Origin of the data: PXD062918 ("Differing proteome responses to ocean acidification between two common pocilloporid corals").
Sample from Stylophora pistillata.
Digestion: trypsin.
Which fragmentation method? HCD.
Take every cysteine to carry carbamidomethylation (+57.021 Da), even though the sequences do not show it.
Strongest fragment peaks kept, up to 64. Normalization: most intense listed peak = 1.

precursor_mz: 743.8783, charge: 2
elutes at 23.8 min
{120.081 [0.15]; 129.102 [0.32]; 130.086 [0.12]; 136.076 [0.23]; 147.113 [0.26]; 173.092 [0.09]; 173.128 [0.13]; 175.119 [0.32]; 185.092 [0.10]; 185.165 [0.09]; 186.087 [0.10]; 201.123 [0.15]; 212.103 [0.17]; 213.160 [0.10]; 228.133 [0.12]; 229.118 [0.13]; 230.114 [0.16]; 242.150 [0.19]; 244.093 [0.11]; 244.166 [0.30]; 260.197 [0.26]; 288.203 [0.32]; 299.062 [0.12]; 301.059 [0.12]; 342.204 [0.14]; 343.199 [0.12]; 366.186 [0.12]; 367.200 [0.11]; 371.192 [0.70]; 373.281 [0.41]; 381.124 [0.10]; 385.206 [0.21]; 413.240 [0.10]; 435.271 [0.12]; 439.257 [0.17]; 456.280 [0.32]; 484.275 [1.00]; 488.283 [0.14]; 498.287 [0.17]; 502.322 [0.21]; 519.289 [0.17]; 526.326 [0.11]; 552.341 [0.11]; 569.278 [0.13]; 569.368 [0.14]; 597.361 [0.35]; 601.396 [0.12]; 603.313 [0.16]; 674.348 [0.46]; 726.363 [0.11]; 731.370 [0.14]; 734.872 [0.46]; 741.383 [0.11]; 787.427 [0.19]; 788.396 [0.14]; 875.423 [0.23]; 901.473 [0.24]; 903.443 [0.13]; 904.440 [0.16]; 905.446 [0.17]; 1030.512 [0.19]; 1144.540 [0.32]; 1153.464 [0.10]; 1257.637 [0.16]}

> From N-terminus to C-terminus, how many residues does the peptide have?
Its length is 14 residues.

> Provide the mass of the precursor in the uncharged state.
From (m/z − 1.00728) × 2 we get 1485.742 Da.

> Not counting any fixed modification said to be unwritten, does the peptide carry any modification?
No, nothing to report.

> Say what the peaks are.
147.113  y1
260.197  y2
488.283  y5
603.313  y6
674.348  y7
787.427  y8
901.473  y9
1030.512  y10
1144.540  y11
1257.637  y12
230.114  b2
343.199  b3
129.102  y1-H2O
130.086  y1-NH3
385.206  y8-H2O^2
212.103  b2-H2O
734.872  precursor-H2O^2
228.133  internal GGI

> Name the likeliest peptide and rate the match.
QTLNENIADNGGIK
Probability: 98%

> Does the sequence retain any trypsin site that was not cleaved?
Count: 0.

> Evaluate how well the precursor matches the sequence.
The calculated value is m/z 743.8784, and the resulting error is -0.2 ppm.